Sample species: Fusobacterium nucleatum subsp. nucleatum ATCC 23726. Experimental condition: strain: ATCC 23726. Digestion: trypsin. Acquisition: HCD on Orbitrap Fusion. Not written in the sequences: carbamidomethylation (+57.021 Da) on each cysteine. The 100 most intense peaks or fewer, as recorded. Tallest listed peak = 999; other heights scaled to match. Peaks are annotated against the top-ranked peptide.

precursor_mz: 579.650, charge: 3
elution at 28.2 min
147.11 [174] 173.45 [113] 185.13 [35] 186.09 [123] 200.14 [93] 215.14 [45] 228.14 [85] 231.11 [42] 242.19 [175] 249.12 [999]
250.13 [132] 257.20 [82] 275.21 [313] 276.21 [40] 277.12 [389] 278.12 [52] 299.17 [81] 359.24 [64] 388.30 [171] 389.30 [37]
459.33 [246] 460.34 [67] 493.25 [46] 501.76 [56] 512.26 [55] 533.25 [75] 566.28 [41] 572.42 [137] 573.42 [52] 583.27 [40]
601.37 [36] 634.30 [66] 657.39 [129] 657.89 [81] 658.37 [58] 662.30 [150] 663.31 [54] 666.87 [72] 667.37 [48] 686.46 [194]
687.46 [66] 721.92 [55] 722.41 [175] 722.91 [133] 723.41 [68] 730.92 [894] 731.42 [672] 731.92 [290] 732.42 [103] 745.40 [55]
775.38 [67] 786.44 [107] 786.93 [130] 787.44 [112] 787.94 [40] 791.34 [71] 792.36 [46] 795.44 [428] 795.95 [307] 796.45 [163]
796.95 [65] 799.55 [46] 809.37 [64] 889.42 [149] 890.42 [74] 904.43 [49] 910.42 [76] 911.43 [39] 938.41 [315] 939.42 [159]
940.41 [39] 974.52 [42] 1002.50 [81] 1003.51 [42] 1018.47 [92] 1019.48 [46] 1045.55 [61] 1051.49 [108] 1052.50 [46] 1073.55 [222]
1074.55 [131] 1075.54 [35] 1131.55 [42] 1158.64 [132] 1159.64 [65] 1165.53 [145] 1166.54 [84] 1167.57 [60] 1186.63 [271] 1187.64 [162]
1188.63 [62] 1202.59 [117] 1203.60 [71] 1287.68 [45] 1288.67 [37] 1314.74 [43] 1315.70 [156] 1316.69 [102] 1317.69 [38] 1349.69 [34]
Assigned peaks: y(1) 147.11 | y(2) 275.21 | y(3) 388.30 | y(4) 459.33 | y(5) 572.42 | y(6) 686.46 | y(7) 799.55 | y(11)²⁺ 657.39 | y(12)²⁺ 730.92 | y(13)²⁺ 795.44 | b(2) 277.12 | b(6) 809.37 | b(7) 938.41 | b(8) 1051.49 | b(9) 1165.53 | b(9)²⁺ 583.27 | y(2)-H2O 257.20 | y(12)-H2O²⁺ 721.92 | y(12)-NH3²⁺ 722.41 | y(13)-H2O²⁺ 786.44 | y(13)-NH3²⁺ 786.93 | b(6)-H2O 791.34 | a(2) 249.12 | internal LN-CO 200.14 | internal LN 228.14 | internal LK 242.19 | internal NLA 299.17 | internal FNRD 533.25 | a(2) isotope 250.13 | y(2) isotope 276.21 | b(2) isotope 278.12 | y(3) isotope 389.30 | y(4) isotope 460.34 | y(5) isotope 573.42 | y(11)²⁺ isotope 657.89 | y(6) isotope 687.46 | y(12)-NH3²⁺ isotope 722.91 | y(12)-NH3²⁺ 2nd isotope 723.41 | y(12)²⁺ isotope 731.42 | y(12)²⁺ 2nd isotope 731.92 | y(12)²⁺ 3rd isotope 732.42 | y(13)-NH3²⁺ isotope 787.44 | y(13)-NH3²⁺ 2nd isotope 787.94 | y(13)²⁺ isotope 795.95 | y(13)²⁺ 2nd isotope 796.45 | y(13)²⁺ 3rd isotope 796.95 | b(7) isotope 939.42 | b(8) isotope 1052.50 | b(9) isotope 1166.54
Candidate: FEFNRDELNLALKK - high, 99%
Backbone bonds with an ion: 11 of 13; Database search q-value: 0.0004; Protein's organism: Fusobacterium nucleatum; Observed mass: 1735.928 Da; Order not shown by the fragments: N4-D6